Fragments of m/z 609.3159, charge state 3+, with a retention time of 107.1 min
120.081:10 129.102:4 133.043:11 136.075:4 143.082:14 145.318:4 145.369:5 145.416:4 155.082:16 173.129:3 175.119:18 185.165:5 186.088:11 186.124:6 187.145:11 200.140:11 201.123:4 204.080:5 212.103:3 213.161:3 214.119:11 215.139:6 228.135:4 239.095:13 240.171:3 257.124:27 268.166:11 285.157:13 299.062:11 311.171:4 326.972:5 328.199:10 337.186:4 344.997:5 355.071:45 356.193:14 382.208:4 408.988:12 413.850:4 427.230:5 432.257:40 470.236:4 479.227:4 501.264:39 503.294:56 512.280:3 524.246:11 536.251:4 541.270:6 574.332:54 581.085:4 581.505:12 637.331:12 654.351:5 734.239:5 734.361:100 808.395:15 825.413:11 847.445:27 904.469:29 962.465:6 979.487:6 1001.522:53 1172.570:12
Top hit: no confident match
Neutral mass: 1824.926 Da

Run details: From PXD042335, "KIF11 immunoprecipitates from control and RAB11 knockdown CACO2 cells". Biological source: Homo sapiens. Recorded for this sample: strain: Caco2; material: cell lysate immunoprecipitate; genotype: control; treatment: anti-KIF11 immunoprecipitation. Digestion protease: trypsin. Setup: Q Exactive HF, HCD.